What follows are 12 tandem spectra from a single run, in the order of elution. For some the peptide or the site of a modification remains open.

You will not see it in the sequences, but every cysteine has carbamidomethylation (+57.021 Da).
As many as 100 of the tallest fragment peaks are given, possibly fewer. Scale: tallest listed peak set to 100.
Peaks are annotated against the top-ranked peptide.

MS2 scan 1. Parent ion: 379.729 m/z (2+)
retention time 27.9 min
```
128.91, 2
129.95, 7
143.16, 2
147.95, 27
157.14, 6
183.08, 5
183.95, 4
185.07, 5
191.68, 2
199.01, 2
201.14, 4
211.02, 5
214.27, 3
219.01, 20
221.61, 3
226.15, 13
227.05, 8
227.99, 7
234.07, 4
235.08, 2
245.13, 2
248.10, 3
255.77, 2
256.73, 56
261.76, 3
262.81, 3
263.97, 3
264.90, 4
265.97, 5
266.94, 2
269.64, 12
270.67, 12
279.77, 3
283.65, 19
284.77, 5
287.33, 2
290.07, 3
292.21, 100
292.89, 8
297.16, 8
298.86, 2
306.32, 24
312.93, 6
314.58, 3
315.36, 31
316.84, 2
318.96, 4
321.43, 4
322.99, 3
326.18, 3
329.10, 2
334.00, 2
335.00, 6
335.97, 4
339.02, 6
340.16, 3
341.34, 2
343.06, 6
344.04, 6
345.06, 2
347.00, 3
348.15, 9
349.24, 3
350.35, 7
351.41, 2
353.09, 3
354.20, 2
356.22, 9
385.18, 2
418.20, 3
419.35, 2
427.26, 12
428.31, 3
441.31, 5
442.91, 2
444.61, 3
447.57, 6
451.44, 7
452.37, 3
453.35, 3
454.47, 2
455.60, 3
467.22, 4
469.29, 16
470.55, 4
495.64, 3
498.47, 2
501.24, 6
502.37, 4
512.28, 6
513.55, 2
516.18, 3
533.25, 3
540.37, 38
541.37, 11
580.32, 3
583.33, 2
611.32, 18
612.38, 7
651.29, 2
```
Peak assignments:
540.37 → b5
147.95 → y1
306.32 → b6^2
219.01 → y2
611.32 → b6
469.29 → b4
270.67 → b5^2
541.37 → b5 isotope
356.22 → b3
612.38 → b6 isotope
211.02 → b2-NH3
290.07 → y3
385.18 → y4-H2O
Possible sequences:
1. RAKLAAE | 0.75
2. something unlisted | 0.25

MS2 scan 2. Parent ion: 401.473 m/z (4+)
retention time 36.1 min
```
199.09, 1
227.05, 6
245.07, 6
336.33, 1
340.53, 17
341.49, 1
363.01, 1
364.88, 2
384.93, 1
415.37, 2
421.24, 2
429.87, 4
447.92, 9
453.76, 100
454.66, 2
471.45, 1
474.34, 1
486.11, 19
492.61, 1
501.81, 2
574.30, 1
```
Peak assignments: no ion series assigned
Possible sequences: unassigned

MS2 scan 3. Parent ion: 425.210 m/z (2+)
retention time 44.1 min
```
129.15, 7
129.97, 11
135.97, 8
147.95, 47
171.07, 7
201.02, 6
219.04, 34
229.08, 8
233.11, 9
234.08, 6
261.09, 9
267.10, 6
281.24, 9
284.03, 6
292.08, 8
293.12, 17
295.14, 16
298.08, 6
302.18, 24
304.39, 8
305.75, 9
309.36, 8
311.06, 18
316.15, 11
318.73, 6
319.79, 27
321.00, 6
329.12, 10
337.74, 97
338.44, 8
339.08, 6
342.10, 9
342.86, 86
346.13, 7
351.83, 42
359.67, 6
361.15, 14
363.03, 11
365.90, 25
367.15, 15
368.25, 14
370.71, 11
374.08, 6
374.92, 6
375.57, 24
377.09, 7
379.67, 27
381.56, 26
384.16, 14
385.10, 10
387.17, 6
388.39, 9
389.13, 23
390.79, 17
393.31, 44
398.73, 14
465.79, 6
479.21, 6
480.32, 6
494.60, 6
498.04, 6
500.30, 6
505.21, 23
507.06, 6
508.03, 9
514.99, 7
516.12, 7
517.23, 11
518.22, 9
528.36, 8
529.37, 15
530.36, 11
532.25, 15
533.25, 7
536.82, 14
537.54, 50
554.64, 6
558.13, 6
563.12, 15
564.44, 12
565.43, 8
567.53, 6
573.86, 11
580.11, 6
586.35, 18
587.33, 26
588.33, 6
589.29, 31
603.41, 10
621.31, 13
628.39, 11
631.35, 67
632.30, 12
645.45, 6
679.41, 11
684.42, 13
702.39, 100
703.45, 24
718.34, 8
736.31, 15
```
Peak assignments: no ion series assigned
Possible sequences: none found

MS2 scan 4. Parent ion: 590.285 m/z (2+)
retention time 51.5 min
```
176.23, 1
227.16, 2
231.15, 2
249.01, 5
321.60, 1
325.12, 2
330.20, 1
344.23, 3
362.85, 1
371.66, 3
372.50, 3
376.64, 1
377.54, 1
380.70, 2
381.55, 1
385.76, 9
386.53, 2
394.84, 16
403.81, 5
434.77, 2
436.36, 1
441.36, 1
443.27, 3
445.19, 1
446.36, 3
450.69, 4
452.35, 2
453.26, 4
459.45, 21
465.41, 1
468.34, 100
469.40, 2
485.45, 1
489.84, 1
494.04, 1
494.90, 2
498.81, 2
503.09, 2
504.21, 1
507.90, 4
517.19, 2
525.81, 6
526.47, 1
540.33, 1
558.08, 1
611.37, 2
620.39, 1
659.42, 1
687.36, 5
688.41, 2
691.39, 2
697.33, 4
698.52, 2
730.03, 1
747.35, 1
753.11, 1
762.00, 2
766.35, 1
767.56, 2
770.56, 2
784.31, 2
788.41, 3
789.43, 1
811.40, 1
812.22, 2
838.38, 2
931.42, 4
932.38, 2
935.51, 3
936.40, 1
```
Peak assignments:
468.34 → y8^2
459.45 → y8-H2O^2
394.84 → b4-H2O
525.81 → y9^2
249.01 → y2
697.33 → b6
931.42 → b8
935.51 → y8
698.52 → b6 isotope
932.38 → b8 isotope
936.40 → y8 isotope
Possible sequences:
1. [Acetyl]-SDPARKSFTE | 0.99
Molecular formula: C50H78N14O19
Share of listed intensity explained: 58%
Bond coverage: 4 of 9
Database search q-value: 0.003

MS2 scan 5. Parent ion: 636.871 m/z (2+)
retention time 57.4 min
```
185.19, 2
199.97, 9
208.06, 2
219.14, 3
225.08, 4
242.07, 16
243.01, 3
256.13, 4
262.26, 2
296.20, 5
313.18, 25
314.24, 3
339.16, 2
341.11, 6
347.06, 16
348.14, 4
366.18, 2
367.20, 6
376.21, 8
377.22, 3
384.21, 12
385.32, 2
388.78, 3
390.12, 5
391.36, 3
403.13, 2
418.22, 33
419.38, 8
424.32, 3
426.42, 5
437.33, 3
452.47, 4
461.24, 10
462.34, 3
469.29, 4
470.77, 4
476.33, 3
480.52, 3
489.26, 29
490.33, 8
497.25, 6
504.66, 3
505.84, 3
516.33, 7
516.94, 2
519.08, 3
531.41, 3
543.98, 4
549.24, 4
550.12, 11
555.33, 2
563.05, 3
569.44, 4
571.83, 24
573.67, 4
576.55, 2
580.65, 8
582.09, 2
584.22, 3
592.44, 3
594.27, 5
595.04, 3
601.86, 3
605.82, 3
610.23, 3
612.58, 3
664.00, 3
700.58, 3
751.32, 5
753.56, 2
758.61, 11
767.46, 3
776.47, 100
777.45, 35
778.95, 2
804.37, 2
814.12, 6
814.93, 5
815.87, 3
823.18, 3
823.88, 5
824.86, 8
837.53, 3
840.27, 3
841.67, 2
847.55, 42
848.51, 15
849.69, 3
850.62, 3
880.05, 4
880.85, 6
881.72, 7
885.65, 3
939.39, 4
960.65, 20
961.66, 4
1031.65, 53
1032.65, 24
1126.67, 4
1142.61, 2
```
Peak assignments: no ion series assigned
Possible sequences: not identified

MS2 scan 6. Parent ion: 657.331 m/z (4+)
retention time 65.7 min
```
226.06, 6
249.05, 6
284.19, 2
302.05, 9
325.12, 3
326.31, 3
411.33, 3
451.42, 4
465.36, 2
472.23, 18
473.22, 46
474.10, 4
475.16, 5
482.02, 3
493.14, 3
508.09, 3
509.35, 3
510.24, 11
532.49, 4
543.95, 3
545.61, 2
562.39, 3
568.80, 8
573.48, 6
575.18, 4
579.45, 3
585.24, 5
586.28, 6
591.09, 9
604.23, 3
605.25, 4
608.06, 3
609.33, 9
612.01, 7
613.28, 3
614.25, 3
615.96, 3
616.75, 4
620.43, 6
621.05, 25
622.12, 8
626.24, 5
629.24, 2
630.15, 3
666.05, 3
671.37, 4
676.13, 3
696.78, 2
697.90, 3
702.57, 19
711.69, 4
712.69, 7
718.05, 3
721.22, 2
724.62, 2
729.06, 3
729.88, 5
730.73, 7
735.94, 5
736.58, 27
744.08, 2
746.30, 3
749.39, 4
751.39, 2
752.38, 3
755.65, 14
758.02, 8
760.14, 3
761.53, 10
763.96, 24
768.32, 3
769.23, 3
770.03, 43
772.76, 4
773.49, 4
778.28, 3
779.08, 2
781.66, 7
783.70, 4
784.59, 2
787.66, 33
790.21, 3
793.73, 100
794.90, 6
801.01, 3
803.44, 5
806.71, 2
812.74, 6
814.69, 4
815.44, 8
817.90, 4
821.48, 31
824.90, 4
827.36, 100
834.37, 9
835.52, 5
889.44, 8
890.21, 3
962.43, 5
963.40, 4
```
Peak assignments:
827.36 → b21^3
793.73 → b20^3
770.03 → b19^3
702.57 → y13^2 or b17^3
761.53 → b12^2
302.05 → y3-H2O
834.37 → b6
249.05 → y2
835.52 → b6 isotope
962.43 → b7
671.37 → b5
Possible sequences:
1. SQRLWYKTCQAVIARDQTTATE | 0.95
Molecular formula: C112H180N34O37S
Share of listed intensity explained: 36%
Bond coverage: 7 of 21
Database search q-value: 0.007

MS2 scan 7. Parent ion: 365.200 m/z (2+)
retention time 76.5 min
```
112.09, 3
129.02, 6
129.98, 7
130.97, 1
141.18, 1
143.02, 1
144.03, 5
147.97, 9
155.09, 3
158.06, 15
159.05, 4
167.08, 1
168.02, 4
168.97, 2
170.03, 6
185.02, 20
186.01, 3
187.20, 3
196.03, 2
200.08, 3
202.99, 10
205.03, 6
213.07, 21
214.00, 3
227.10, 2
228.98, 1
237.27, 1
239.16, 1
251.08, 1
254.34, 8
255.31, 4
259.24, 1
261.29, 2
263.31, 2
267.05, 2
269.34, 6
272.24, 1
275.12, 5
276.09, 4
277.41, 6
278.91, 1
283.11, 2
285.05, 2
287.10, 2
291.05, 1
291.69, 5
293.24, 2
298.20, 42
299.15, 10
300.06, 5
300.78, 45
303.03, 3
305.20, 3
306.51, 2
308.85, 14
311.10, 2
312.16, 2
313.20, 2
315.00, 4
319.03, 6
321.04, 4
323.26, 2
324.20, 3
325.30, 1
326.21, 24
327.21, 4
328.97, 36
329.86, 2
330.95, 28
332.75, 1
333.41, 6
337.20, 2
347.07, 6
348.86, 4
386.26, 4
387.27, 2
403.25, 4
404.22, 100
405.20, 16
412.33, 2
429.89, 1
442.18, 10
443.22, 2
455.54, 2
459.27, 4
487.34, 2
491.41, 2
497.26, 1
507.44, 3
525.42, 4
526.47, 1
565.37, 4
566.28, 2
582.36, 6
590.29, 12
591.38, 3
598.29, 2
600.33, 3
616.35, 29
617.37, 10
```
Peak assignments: no ion series assigned
Possible sequences: unidentified

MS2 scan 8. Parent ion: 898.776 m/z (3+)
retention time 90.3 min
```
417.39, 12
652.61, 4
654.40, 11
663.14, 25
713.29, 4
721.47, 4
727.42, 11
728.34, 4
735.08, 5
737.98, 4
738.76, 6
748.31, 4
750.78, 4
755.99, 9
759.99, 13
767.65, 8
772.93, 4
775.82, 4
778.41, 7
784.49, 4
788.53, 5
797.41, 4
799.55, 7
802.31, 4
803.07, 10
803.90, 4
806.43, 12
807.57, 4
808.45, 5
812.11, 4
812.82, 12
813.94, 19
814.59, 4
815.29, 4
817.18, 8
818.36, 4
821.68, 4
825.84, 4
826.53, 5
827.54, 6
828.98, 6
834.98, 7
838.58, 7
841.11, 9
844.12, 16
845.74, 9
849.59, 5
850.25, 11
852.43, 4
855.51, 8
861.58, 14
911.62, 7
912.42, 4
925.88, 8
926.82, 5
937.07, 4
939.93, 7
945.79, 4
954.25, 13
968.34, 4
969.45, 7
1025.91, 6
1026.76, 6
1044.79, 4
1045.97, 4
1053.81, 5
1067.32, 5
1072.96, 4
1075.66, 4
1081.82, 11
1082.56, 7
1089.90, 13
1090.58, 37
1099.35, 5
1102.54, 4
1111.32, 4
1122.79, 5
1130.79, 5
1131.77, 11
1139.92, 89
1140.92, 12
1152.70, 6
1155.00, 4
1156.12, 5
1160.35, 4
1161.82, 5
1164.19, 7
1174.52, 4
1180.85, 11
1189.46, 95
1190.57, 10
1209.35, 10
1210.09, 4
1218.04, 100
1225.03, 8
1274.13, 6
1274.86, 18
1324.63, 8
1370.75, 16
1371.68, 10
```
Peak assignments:
1218.04 → b22^2
1189.46 → b21^2
1139.92 → b20^2
663.14 → b11^2
1370.75 → y13
861.58 → b15^2
1089.90 → b19^2
806.43 → b7
417.39 → y4
727.42 → b19^3
1371.68 → y13 isotope
817.18 → b14-H2O^2
1324.63 → b11
969.45 → b8
807.57 → b7 isotope
Possible sequences:
1. VDKSNMMYKNIPQTAVDDQVVGLE | 0.98
Molecular formula: C115H188N30O40S2
Share of listed intensity explained: 42%
Bond coverage: 8 of 23
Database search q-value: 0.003

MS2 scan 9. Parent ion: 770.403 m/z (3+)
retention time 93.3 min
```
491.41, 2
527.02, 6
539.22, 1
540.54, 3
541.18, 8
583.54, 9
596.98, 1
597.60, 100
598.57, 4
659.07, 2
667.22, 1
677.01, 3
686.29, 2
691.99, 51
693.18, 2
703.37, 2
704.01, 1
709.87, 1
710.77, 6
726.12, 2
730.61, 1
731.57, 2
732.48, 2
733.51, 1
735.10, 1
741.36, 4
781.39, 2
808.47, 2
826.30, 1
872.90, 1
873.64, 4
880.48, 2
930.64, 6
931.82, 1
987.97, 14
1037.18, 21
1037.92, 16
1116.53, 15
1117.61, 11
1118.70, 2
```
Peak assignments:
597.60 → b10^2
691.99 → b18^3
1037.18 → b18^2
1116.53 → y10
987.97 → b17^2
1117.61 → y10 isotope
541.18 → b9^2
710.77 → b12^2
930.64 → b16^2
Possible sequences:
1. RQVRAQQNVIPEDPLDNVFA | 0.90
Molecular formula: C100H161N31O32
Share of listed intensity explained: 73%
Bond coverage: 6 of 19
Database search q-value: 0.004

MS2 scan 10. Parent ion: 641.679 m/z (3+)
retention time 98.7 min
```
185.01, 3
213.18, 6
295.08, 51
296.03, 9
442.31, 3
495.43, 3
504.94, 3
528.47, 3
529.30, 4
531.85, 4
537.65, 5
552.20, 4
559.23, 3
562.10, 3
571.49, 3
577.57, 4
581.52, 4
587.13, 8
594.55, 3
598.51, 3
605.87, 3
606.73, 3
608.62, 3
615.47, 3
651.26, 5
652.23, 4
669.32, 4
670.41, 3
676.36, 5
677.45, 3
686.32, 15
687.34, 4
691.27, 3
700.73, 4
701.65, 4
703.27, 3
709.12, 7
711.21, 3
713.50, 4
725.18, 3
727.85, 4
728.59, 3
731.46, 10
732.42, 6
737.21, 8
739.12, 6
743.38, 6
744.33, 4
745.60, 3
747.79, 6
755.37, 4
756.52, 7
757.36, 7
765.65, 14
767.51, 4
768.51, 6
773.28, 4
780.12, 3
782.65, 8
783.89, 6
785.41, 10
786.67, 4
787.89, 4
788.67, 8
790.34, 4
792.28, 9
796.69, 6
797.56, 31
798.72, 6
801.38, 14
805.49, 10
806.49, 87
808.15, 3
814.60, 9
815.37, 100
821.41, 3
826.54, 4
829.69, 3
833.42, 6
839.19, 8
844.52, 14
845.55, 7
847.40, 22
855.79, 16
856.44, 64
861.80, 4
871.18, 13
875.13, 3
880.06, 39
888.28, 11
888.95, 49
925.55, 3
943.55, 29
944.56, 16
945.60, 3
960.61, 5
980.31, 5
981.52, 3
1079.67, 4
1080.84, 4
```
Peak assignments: no ion series assigned
Possible sequences: unidentified

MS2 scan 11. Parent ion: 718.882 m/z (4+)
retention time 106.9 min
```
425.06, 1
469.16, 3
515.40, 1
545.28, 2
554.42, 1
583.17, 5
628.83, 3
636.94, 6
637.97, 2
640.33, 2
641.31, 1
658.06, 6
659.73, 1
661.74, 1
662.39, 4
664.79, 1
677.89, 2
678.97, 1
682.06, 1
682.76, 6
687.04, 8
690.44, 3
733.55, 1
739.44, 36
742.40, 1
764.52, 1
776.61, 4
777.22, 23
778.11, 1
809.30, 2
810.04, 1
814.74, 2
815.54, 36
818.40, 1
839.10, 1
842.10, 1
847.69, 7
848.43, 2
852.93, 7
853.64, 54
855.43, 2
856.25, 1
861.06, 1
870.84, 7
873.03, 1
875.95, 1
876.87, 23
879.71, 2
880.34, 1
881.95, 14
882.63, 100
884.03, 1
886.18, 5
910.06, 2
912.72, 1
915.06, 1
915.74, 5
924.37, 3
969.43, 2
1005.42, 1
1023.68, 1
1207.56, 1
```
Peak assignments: no ion series assigned
Possible sequences: none found

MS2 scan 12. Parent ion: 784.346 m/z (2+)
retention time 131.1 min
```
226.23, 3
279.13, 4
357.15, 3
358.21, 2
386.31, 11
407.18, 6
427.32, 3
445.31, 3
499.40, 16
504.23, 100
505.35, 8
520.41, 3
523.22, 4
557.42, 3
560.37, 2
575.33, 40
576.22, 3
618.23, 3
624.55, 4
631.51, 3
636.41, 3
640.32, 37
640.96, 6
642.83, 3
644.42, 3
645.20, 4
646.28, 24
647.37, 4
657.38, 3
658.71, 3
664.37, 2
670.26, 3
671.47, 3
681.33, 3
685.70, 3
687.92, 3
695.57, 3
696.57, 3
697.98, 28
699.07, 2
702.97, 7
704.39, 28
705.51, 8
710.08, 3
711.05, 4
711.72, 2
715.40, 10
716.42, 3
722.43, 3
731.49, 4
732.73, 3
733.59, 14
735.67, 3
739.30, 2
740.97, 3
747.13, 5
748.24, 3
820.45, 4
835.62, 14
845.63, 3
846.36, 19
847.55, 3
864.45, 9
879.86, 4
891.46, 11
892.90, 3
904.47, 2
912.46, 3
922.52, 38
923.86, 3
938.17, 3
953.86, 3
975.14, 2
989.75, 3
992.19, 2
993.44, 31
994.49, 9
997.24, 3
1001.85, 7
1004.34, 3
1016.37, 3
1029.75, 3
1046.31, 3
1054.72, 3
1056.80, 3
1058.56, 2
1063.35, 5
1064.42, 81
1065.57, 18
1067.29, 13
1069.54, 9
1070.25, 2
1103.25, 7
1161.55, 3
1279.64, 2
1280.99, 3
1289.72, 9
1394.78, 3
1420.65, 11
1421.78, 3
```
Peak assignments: no ion series assigned
Possible sequences: no confident match

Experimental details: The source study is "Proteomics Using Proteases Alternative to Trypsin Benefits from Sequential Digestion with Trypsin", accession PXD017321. In terms of species, the sample is from Schizosaccharomyces pombe OY26. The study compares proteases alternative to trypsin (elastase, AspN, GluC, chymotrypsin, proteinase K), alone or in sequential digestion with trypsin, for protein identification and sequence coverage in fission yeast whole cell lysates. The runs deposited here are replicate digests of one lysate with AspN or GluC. Recorded for this sample: strain: oy26; material: whole cell lysate; extract: in-gel digest with GluC. For digestion, Glu-C was used. Instrument: LTQ Orbitrap Elite (fragmentation by CID). MS2 resolution: low (0.5 m/z tolerance).